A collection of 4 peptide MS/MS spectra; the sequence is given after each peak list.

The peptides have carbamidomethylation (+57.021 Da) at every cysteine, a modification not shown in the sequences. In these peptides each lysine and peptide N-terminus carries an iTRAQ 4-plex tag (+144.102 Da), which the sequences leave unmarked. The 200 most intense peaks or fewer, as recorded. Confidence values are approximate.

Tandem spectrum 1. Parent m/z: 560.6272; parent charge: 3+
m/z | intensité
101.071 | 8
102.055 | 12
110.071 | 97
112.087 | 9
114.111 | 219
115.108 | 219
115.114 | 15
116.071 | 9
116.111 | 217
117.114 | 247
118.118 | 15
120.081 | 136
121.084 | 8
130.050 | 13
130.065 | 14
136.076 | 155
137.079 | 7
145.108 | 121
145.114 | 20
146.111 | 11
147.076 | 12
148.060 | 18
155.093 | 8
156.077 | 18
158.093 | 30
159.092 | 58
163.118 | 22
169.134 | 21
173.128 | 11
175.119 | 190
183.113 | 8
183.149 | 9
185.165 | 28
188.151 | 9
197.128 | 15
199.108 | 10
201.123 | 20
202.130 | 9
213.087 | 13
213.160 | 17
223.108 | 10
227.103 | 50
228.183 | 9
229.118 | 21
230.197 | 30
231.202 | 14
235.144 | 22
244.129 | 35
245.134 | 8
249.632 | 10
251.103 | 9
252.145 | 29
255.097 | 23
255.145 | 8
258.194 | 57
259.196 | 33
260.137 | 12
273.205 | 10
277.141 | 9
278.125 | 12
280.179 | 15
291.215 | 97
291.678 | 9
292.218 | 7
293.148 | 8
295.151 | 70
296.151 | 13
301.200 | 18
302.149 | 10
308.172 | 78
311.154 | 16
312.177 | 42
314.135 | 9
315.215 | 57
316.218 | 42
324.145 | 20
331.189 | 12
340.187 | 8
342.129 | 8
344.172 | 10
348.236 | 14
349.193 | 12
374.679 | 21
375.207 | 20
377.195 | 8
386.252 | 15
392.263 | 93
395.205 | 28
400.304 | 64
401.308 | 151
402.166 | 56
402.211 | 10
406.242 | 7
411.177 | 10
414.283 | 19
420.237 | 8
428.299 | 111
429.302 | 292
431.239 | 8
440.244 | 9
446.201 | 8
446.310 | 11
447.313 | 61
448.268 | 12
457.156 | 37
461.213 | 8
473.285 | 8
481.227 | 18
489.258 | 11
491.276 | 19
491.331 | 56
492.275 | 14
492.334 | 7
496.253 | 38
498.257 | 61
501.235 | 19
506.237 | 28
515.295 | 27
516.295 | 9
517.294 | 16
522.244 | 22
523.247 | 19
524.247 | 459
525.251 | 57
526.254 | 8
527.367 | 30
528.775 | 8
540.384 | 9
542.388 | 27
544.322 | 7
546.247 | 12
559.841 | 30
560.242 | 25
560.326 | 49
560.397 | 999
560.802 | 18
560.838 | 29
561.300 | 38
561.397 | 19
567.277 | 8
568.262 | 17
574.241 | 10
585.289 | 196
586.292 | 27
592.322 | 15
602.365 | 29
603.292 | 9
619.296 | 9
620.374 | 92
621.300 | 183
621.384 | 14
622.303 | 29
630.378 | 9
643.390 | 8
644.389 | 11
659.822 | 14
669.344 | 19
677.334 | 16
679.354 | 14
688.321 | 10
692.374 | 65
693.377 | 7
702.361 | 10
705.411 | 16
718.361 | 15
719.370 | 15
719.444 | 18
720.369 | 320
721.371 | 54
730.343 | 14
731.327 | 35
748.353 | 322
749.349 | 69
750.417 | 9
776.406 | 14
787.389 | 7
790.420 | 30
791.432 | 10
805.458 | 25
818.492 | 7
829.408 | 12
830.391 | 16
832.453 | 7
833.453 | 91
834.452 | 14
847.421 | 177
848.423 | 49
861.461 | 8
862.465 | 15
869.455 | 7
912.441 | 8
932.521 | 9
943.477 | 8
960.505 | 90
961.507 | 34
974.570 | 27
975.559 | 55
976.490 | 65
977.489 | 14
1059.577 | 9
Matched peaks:
y1+	175.12
y2+	312.18
y3+	498.26
y3++	249.63
y4+	585.29
y4++	293.15
y5+	748.35
y5++	374.68
y6+	847.42
y7+	960.51
y8+	1059.58
b1+	308.17
b2+	395.21
b3+	524.25
b4+	621.30
b5+	720.37
b6+	833.45
b7+	932.52
y1-NH3+	158.09
y2-NH3+	295.15
y3-NH3+	481.23
y4-H2O+	567.28
y4-NH3+	568.26
y5-H2O+	730.34
y5-NH3+	731.33
y6-H2O+	829.41
y6-NH3+	830.39
y7-NH3+	943.48
b2-H2O+	377.20
b3-H2O+	506.24
b4-H2O+	603.29
b5-H2O+	702.36
a1+	280.18
a3+	496.25
a5+	692.37
a6+	805.46
internal PV-CO	169.13
internal VL-CO	185.17
internal PV	197.13
internal EP-CO	199.11
internal VL	213.16
internal YS-CO	223.11
internal EP	227.10
internal YS	251.10
internal WH-CO	296.15
internal SEP	314.14
internal WH	324.15
internal SWH	411.18
internal YSWH	574.24
immonium E	102.06
immonium H	110.07
immonium R-NH3	112.09
immonium Y	136.08
immonium W	159.09
intact tag	145.11
reporter ion	114.11
reporter ion	115.11
reporter ion	115.11
reporter ion	116.11
reporter ion	117.11
reporter ion isotope	118.12
immonium Y isotope	137.08
intact tag isotope	146.11
b3+ isotope	525.25
b3+ 2nd isotope	526.25
y4+ isotope	586.29
b4+ isotope	622.30
a5+ isotope	693.38
b5+ isotope	721.37
b6+ isotope	834.45
y6+ isotope	848.42
y7+ isotope	961.51
Candidate peptides:
  YSEPVLVYSWHR 99%
Molecular formula: C77[13C]3H114N19[15N]O20
Theoretical neutral mass: 1678.8589 Da
Bond coverage: 11 of 11
Protein's organism: Mus musculus
Measured neutral mass: 1678.860 Da
Order not fixed by the main ion series: none

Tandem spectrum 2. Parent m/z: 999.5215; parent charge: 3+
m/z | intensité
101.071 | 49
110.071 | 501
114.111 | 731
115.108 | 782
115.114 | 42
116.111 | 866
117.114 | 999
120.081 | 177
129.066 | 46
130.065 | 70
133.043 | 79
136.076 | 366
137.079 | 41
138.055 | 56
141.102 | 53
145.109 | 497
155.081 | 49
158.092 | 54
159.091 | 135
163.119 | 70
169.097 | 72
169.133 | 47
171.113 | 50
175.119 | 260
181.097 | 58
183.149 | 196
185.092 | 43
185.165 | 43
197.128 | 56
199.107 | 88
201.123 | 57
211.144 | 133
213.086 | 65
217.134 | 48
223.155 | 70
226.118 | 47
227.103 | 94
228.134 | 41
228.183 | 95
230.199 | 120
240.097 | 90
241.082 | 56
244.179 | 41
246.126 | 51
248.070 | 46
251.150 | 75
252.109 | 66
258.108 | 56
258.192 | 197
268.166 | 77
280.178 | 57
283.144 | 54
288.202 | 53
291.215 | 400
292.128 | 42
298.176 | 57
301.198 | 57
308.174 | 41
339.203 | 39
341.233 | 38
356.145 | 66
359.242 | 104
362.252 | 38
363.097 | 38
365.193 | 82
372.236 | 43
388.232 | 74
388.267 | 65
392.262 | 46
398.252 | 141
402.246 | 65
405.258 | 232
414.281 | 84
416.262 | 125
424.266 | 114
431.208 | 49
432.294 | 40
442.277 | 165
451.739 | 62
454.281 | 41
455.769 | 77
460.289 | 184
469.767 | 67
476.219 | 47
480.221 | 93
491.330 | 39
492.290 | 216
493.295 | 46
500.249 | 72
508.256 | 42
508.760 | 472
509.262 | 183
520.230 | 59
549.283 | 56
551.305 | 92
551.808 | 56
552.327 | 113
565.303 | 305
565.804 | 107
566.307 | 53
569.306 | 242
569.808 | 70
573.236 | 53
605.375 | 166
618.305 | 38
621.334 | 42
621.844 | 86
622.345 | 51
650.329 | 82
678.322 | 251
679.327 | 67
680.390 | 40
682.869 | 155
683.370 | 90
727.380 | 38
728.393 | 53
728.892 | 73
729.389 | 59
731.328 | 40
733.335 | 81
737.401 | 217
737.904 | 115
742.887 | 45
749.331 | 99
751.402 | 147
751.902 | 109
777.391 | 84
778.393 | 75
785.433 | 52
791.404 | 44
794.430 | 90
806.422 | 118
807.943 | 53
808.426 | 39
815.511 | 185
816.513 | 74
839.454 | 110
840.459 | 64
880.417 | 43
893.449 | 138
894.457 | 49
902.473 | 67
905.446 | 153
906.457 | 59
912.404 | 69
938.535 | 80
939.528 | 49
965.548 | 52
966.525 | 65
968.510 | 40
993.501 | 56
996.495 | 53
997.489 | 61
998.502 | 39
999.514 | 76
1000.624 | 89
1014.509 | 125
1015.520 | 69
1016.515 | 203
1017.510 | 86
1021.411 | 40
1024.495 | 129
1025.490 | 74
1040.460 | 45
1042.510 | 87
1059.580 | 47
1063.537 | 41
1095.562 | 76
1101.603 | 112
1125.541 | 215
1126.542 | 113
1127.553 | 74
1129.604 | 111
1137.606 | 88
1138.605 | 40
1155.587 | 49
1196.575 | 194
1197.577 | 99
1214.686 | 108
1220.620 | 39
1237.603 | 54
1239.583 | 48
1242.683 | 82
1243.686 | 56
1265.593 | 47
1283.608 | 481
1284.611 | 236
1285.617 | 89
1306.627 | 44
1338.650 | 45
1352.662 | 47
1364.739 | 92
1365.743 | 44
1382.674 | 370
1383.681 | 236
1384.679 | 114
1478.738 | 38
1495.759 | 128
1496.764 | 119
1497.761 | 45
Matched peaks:
y1+	291.22
y2+	405.26
y3+	552.33
y4+	680.39
y5+	794.43
b1+	258.19
b6+	902.47
b6++	451.74
b7+	1016.52
b7++	508.76
b8+	1129.60
b8++	565.30
b9+	1242.68
b9++	621.84
y2-NH3+	388.23
y9-CH4SO+	1306.63
y20-NH3++	1283.61
b7-NH3++	500.25
a1+	230.20
a8+	1101.60
a9+	1214.69
parent+++	999.51
immonium Q	101.07
immonium F	120.08
immonium W	159.09
intact tag	145.11
reporter ion	114.11
reporter ion	115.11
reporter ion	115.11
reporter ion	116.11
reporter ion	117.11
b7++ isotope	509.26
b8++ isotope	565.80
b8++ 2nd isotope	566.31
b9++ isotope	622.35
b7+ isotope	1017.51
b9+ isotope	1243.69
Candidate peptides:
  LREETENLLIVTANEM[Oxidation]WNQFNK 90%
Molecular formula: C126[13C]6H210N34[15N]2O41S
Theoretical neutral mass: 2995.5317 Da
Bond coverage: 10 of 21
Protein's organism: Mus musculus
Measured neutral mass: 2995.543 Da
Order not fixed by the main ion series: R2-E6, I10-W17

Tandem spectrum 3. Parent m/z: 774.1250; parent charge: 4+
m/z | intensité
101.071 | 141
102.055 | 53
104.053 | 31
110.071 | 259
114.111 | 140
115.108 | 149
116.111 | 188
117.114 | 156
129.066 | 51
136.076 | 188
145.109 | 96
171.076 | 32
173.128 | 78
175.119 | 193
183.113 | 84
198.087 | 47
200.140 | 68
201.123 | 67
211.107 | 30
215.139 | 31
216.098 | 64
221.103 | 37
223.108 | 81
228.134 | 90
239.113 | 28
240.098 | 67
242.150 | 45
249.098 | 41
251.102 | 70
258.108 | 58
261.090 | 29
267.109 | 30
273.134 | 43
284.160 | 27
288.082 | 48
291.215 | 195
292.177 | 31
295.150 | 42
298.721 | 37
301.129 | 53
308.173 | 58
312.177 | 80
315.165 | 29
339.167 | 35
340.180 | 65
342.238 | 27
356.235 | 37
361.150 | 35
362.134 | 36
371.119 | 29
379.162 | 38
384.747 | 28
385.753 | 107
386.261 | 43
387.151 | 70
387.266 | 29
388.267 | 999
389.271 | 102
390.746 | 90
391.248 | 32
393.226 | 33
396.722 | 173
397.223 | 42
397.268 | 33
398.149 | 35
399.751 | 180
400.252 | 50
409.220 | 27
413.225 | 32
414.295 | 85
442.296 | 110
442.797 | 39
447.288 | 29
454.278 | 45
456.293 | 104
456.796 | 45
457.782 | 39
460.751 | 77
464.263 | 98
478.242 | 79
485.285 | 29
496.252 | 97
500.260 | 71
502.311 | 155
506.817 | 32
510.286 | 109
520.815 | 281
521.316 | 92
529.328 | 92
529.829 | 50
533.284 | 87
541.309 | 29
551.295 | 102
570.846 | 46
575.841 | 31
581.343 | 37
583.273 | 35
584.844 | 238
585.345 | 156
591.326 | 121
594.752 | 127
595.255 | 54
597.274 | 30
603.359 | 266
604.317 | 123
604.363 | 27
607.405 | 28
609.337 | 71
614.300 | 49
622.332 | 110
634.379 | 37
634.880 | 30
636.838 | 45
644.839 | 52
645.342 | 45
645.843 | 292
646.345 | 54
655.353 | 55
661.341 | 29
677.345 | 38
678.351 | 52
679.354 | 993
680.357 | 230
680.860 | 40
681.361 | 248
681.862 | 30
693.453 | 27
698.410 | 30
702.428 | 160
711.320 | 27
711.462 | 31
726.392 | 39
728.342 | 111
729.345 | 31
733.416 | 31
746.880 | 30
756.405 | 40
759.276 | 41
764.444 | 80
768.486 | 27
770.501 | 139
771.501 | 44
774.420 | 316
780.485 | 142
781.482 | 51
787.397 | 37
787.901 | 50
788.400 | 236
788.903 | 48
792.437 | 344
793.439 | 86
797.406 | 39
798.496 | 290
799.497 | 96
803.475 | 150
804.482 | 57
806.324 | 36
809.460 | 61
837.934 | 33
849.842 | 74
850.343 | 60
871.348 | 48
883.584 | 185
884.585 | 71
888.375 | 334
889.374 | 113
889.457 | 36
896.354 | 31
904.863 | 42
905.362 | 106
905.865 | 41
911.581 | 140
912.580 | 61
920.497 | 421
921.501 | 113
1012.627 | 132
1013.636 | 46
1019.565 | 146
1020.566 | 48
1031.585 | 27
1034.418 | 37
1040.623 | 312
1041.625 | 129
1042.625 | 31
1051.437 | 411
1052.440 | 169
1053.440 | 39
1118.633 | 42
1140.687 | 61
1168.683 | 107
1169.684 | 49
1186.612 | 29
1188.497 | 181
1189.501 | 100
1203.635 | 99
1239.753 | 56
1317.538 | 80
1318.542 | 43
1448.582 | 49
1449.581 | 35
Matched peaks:
y1+	175.12
y2+	312.18
y3+	413.23
y4+	500.26
y5+	614.30
y6+	728.34
y7+	888.38
y8+	1051.44
y9+	1188.50
y9++	594.75
y10+	1317.54
y11+	1448.58
y12++	806.32
y13++	849.84
b2+	414.30
b5+	711.46
b5++	356.24
b6+	798.50
b6++	399.75
b7+	911.58
b7++	456.29
b8+	1040.62
b8++	520.82
b9+	1168.68
b9++	584.84
b10++	634.38
b11++	698.41
y2-NH3+	295.15
y5-NH3+	597.27
y6-NH3+	711.32
y7-NH3+	871.35
y8-NH3+	1034.42
y14-H2O++	904.86
y14-NH3++	905.36
b2-NH3+	397.27
b4-NH3+	607.41
b5-H2O+	693.45
b6-H2O+	780.49
b6-H2O++	390.75
b7-H2O++	447.29
b9-H2O++	575.84
b12-NH3++	733.42
a6+	770.50
a7+	883.58
a8+	1012.63
a9+	1140.69
internal VQS	315.17
internal QSY-H2O	361.15
internal QSY	379.16
internal MEH	398.15
internal RPIS	454.28
immonium Q	101.07
immonium E	102.06
immonium M	104.05
immonium H	110.07
immonium Y	136.08
intact tag	145.11
reporter ion	114.11
reporter ion	115.11
reporter ion	116.11
reporter ion	117.11
b6-H2O++ isotope	391.25
b6++ isotope	400.25
b7++ isotope	456.80
b8++ isotope	521.32
b9++ isotope	585.35
y9++ isotope	595.26
b10++ isotope	634.88
y6+ isotope	729.35
a6+ isotope	771.50
b6-H2O+ isotope	781.48
b6+ isotope	799.50
y13++ isotope	850.34
a7+ isotope	884.59
y7+ isotope	889.37
y14-NH3++ isotope	905.87
b7+ isotope	912.58
a8+ isotope	1013.64
b8+ isotope	1041.63
b8+ 2nd isotope	1042.63
y8+ isotope	1052.44
y8+ 2nd isotope	1053.44
b9+ isotope	1169.68
y9+ isotope	1189.50
y10+ isotope	1318.54
y11+ isotope	1449.58
Candidate peptides:
  IRPISSIEQVQSYMEHYCNNSTHR 99%
Molecular formula: C128[13C]3H205N40[15N]O42S2
Theoretical neutral mass: 3092.4678 Da
Bond coverage: 20 of 23
Protein's organism: Mus musculus
Measured neutral mass: 3092.471 Da
Order not fixed by the main ion series: I1-R2, P3-S5

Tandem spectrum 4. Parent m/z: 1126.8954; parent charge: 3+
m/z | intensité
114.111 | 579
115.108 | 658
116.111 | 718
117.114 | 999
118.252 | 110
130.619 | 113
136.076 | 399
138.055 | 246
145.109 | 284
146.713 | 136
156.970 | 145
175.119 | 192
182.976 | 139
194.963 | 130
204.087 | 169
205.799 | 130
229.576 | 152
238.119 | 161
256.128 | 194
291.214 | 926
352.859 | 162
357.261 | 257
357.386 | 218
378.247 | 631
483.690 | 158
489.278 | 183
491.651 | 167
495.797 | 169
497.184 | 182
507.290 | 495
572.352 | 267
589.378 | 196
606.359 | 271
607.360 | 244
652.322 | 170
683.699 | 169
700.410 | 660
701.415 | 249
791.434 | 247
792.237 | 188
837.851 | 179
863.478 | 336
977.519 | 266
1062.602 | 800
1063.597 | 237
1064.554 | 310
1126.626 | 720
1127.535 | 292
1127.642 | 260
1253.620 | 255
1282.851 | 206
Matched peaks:
y1+	291.21
y2+	378.25
y3+	507.29
y4+	606.36
y6+	791.43
y10+	1253.62
b2+	357.26
b4+	572.35
b5+	700.41
b6+	863.48
b7+	977.52
b8+	1064.55
y3-H2O+	489.28
internal PTG-H2O	238.12
internal PTG	256.13
immonium Y	136.08
intact tag	145.11
reporter ion	114.11
reporter ion	115.11
reporter ion	116.11
reporter ion	117.11
b5+ isotope	701.42
Candidate peptides:
  VITNQYNSPTGLYSSENISNFNNAVESK 90%
Molecular formula: C141[13C]6H228N38[15N]2O51
Theoretical neutral mass: 3377.6619 Da
Bond coverage: 12 of 27
Protein's organism: Mus musculus
Measured neutral mass: 3377.664 Da
Order not fixed by the main ion series: V1-I2, T3-N4, P9-I18, S19-N22, N23-A24

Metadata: The material is from Mus musculus. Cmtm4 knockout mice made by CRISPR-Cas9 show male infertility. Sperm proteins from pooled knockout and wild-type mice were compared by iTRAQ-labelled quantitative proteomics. Experimental condition: material: sperm; itraq mix: Cmtm4 knockout and wild type. Peptides were produced with trypsin as the protease. Measured on Q Exactive.